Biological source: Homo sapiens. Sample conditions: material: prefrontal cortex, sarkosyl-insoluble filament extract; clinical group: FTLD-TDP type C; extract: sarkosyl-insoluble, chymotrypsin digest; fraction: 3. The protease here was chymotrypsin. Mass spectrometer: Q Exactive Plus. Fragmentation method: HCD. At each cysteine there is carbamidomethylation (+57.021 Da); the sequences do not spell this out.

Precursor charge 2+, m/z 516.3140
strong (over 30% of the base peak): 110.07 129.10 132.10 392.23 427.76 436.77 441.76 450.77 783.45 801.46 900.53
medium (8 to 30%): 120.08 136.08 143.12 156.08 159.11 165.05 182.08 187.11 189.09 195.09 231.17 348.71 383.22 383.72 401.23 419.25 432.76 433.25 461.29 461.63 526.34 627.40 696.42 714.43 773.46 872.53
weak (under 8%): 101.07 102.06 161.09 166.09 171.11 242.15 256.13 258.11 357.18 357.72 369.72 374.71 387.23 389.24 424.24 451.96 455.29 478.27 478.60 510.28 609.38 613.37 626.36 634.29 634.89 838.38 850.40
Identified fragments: 101.07 (imm(Q)), 132.10 (y1), 231.17 (y2), 348.71 (b6-H2O++), 357.72 (b6++), 392.23 (b7-H2O++), 401.23 (b7++), 441.76 (b8-H2O++), 450.77 (b8++), 526.34 (b4), 609.38 (b5-H2O), 627.40 (b5), 696.42 (b6-H2O), 714.43 (b6), 773.46 (a7), 783.45 (b7-H2O), 801.46 (b7), 872.53 (a8), 900.53 (b8)
Match: KRLQTSSVL
Estimated probability: 99%
Other candidates: n/a
PTMs: none
Error: -0.0 ppm
Share of listed intensity explained: 43%
Bonds covered: 5 of 8
From protein: Ubiquitin-like modifier-activating enzyme 1 (UBA1, P22314)
Stretches of unproven order: K1-Q4